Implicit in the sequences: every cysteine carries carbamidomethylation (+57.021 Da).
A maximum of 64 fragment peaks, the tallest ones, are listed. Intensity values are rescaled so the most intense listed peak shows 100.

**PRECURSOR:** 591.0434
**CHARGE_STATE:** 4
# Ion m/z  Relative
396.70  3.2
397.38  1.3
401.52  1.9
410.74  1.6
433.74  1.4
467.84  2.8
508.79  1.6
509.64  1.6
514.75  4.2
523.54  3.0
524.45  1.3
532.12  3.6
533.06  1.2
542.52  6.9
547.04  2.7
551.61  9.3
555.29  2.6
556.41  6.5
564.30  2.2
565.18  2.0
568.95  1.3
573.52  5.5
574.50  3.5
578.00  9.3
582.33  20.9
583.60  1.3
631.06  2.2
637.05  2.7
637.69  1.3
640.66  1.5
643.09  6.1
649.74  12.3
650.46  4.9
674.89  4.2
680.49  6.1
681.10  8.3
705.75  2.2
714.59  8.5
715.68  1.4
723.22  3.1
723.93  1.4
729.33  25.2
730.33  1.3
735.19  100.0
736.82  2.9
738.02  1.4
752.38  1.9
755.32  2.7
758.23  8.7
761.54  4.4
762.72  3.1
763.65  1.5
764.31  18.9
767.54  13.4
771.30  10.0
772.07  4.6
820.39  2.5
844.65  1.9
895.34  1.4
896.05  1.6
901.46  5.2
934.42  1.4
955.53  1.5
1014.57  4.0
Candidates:
  ASYIHTFNETNGATVAAEVTHK (99%)
PTMs: none
Elemental formula: C103H157N29O35
Mass error: +2.0 ppm
Bonds covered: 8 of 21
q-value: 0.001
Precursor neutral mass: 2360.144 Da
Stretches of unproven order: I4-F7, T10-N11, G12-V15, A16-K22
Peak assignments:
mz,ion
542.52,y11^2
649.74,y13^2
681.10,y19^3
714.59,y14^2
735.19,y20^3
755.32,y7
758.23,y21-18^3
764.31,y21^3
771.30,y15^2
820.39,b7

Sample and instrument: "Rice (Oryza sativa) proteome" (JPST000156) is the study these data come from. Taxonomy: Oryza sativa. Sample details: material: undifferentiated cultured cells; extract: tryptic digest; fraction: IEF fraction 4. Proteins were subjected to digestion with trypsin. Instrument | LTQ Orbitrap. Expect fragment mass errors of up to 0.5 m/z.